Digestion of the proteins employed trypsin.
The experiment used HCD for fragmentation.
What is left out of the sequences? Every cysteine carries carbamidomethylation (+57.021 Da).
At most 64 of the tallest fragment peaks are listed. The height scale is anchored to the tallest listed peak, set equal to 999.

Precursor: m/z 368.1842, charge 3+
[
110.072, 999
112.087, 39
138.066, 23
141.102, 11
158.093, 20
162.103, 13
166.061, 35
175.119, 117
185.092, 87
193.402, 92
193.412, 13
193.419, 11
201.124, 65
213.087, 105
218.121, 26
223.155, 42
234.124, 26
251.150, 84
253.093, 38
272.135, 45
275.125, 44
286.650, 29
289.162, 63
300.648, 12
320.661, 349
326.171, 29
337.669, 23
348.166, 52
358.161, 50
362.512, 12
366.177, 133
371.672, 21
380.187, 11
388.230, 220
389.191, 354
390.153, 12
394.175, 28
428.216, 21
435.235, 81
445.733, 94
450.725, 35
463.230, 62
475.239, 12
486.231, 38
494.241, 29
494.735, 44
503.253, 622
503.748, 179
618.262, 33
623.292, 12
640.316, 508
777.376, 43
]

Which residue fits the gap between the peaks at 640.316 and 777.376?
The residue matching the gap of 137.060 is histidine (H), residue mass 137.059.

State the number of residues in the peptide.
Peptide length = 9 residues.

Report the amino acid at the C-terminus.
R = arginine.

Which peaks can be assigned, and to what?
175.119 (y1), 289.162 (y2), 388.230 (y3), 503.253 (y4), 640.316 (y5), 320.661 (y5²⁺), 777.376 (y6), 389.191 (y6²⁺), 445.733 (y7²⁺), 213.087 (b2), 326.171 (b3), 463.230 (b4), 300.648 (b5²⁺), 358.161 (b6²⁺), 158.093 (y1-NH3), 272.135 (y2-NH3), 486.231 (y4-NH3), 623.292 (y5-NH3), 380.187 (y6-H2O²⁺), 494.241 (y8-H2O²⁺), 494.735 (y8-NH3²⁺), 185.092 (a2), 435.235 (a4), 362.512 (precursor-NH3³⁺), 223.155 (int(LH-CO)), 251.150 (int(LH)), 253.093 (int(HD)), 275.125 (int(HH)), 366.177 (int(DLH)), 390.153 (int(HHD)), 110.072 (H immonium), 112.087 (R-NH3 immonium)

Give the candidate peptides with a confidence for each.
PDLHHDVNR
Confidence in the match: 0.99

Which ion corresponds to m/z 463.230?
m/z 463.230 is b4: the first 4 residues (PDLH), charge 1+.

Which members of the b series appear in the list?
b2, b3, b4, b5 and b6.

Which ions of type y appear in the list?
y1, y2, y3, y4, y5, y6 and y7.